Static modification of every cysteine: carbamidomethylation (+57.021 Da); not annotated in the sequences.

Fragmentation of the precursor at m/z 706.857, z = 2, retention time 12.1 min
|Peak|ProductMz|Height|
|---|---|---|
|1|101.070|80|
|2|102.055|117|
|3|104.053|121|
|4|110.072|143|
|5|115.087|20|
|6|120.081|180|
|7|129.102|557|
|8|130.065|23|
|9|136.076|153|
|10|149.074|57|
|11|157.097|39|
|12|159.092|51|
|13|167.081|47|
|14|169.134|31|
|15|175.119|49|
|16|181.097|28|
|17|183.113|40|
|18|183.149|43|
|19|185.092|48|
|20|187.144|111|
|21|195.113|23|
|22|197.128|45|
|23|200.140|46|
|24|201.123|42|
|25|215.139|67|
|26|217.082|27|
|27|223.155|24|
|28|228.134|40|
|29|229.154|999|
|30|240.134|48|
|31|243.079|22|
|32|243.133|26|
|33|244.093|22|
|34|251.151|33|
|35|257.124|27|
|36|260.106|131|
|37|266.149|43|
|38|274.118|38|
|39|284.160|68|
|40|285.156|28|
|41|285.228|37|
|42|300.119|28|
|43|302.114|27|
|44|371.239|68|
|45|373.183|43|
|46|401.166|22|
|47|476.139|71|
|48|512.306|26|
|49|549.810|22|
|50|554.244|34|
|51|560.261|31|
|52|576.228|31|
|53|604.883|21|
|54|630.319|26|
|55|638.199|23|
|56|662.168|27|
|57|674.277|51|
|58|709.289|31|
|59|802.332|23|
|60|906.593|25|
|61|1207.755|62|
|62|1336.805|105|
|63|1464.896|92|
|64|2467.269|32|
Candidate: DWSEGVQVPSVPI
Confidence: 0.90
Calculated mass: 1411.6983 Da | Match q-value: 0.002 | Protein's organism: Mus musculus | Order not shown by the fragments: D1-W2, S3-V6, P9-V11, P12-I13
Fragment annotation: immonium Q (101.070), immonium E (102.055), immonium W (159.092), y2 (229.154), int. VPS-H2O (266.149), a2 (274.118), int. VPS (284.160), int. GVQ (285.156), b2 (302.114), y5 (512.306), b6 (674.277), b7 (802.332)

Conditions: Organism of origin: Mus musculus. The study asks whether raised plasma GLP-1 and PYY after bariatric surgery come from changes in gut hormone production. Peptides were profiled in stomach, intestinal regions and pancreas of mice after vertical sleeve gastrectomy or sham surgery. Sample details: extract: 80% acetonitrile supernatant, HLB solid phase extraction, reduced and alkylated peptides. No protease was used to prepare these peptides. Spectra were acquired on Q Exactive.